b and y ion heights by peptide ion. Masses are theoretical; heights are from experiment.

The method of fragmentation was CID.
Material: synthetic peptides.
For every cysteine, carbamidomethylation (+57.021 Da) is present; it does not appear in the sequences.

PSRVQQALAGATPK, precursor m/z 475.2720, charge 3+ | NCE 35
147.113,1 y1
185.092,4 b2
244.166,18 y2
272.658,4 y6²⁺
284.664,10 b5²⁺
329.200,8 y7²⁺
341.193,6 b3
345.213,4 y3
348.693,31 b6²⁺
364.719,1 y8²⁺
384.212,79 b7²⁺
416.250,5 y4
428.748,6 y9²⁺
440.262,52 b4
504.783,4 b10²⁺
540.301,5 b11²⁺
544.309,100 y6
568.320,14 b5
590.825,6 b12²⁺
620.362,8 y12²⁺
639.352,9 b13²⁺
657.393,52 y7
663.878,25 y13²⁺
696.379,8 b6
728.430,16 y8
767.416,18 b7
856.489,4 y9
880.500,3 b8

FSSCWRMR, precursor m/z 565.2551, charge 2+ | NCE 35
175.119,56 y1
235.108,33 b2
306.159,67 y2
324.674,11 y4²⁺
404.689,33 y5²⁺
448.205,100 y6²⁺
462.261,67 y3
478.199,22 b7²⁺
482.170,11 b4
491.721,67 y7²⁺
648.340,33 y4
668.250,11 b5
808.370,11 y5
824.351,89 b6
895.403,22 y6
955.391,89 b7
982.435,11 y7

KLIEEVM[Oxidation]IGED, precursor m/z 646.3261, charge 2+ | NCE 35
242.186,2 b2
263.087,5 y2
320.109,15 y3
355.270,15 b3
356.716,5 b6²⁺
430.233,6 b7²⁺
433.193,28 y4
484.313,12 b4
486.775,6 b8²⁺
515.286,19 b9²⁺
579.807,100 b10²⁺
580.228,85 y5
613.356,61 b5
679.297,20 y6
712.424,56 b6
808.339,11 y7
859.459,54 b7
937.382,20 y8
972.543,79 b8
1029.565,26 b9
1050.466,5 y9
1158.608,4 b10
1163.550,3 y10

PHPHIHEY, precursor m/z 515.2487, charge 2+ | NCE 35
182.081,1 y1
235.119,67 b2
360.190,3 b6²⁺
398.193,1 y6²⁺
424.712,22 b7²⁺
448.183,9 y3
466.722,8 y7²⁺
469.231,4 b4
561.267,3 y4
582.315,8 b5
698.326,2 y5
719.374,8 b6
795.378,100 y6

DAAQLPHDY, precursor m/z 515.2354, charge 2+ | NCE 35
182.081,1 y1
187.071,25 b2
258.108,36 b3
297.108,2 y2
386.167,38 b4
422.203,55 y7²⁺
424.698,1 b8²⁺
434.167,9 y3
457.722,2 y8²⁺
499.251,66 b5
531.220,100 y4
596.304,4 b6
644.304,95 y5
733.363,2 b7
772.362,50 y6
843.400,36 y7
848.390,2 b8

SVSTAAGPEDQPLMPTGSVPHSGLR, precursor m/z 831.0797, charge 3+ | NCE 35
333.688,1 y6²⁺
446.225,3 b5
455.249,1 y9²⁺
517.262,4 b6
554.299,19 y11²⁺
574.283,2 b7
619.819,3 y12²⁺
666.368,11 y6
724.888,10 y14²⁺
765.437,2 y7
788.917,8 y15²⁺
800.378,3 b9
846.430,2 y16²⁺
909.490,1 y9
915.405,2 b10
959.478,58 y18²⁺
987.989,100 y19²⁺
1023.507,70 y20²⁺
1043.464,2 b11
1059.026,14 y21²⁺
1107.591,8 y11
1109.550,6 y22²⁺
1153.066,17 y23²⁺
1253.601,2 b13
1384.641,5 b14

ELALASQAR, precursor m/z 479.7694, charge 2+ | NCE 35
175.119,4 y1
243.134,9 b2
246.156,14 y2
314.171,8 b3
323.188,5 y6²⁺
358.706,5 y7²⁺
374.215,12 y3
427.255,12 b4
461.247,100 y4
498.292,11 b5
532.284,89 y5
585.324,2 b6
645.368,22 y6
713.383,6 b7
716.405,23 y7
784.420,2 b8

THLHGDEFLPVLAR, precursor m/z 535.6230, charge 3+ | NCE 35
246.156,1 y2
278.184,36 y5²⁺
331.156,2 b6²⁺
334.726,5 y6²⁺
359.240,9 y3
395.678,4 b7²⁺
458.309,6 y4
469.212,22 b8²⁺
489.257,3 b4
525.754,74 b9²⁺
530.295,2 y9²⁺
546.278,2 b5
555.361,100 y5
574.280,3 b10²⁺
623.814,3 b11²⁺
668.445,5 y6
680.356,4 b12²⁺
683.878,3 y12²⁺
752.407,2 y13²⁺
790.348,1 b7
815.514,1 y7
937.416,11 b8
1050.500,16 b9

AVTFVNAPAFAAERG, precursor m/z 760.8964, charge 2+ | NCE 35
232.140,1 y2
272.160,2 b3
361.183,5 y3
409.711,1 y8²⁺
419.229,8 b4
432.220,11 y4
445.230,4 y9²⁺
502.251,1 y10²⁺
503.257,12 y5
518.297,16 b5
551.786,3 y11²⁺
625.320,7 y12²⁺
632.340,12 b6
650.326,13 y6
675.844,21 y13²⁺
703.377,43 b7
721.363,5 y7
723.380,37 b14²⁺
725.378,13 y14²⁺
800.430,2 b8
818.416,100 y8
871.467,6 b9
889.453,25 y9
1003.496,65 y10
1018.536,7 b10
1089.573,11 b11
1102.564,18 y11
1160.610,3 b12
1249.632,6 y12
1289.652,2 b13

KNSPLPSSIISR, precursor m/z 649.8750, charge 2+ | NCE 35
243.145,10 b2
262.151,3 y2
330.177,6 b3
375.235,4 y3
380.222,6 y7²⁺
436.764,2 y8²⁺
485.290,11 y9²⁺
488.319,3 y4
528.806,5 y10²⁺
540.314,10 b5
575.351,4 y5
585.828,4 y11²⁺
662.383,5 y6
759.436,100 y7
872.520,8 y8
924.515,4 b9
969.573,97 y9
1037.599,3 b10
1056.605,55 y10
1124.631,3 b11
1170.648,51 y11

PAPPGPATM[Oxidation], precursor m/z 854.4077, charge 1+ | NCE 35
492.212,1 y5
589.265,3 y6
686.318,100 y7
689.362,5 b8

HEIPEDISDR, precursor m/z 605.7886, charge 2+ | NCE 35
175.119,1 y1
267.109,29 b2
377.178,1 y3
380.193,26 b3
416.196,2 y7²⁺
490.262,18 y4
721.315,11 b6
831.384,100 y7
834.399,2 b7
944.468,54 y8
1036.458,5 b9
1073.511,14 y9

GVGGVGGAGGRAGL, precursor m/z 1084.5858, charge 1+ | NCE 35
530.305,14 y6
555.289,10 b8
601.342,7 y7
612.310,10 b9
658.363,21 y8
715.385,21 y9
814.453,14 y10
825.433,100 b11
871.474,17 y11
896.470,24 b12
928.496,24 y12
953.491,28 b13
1027.564,14 y13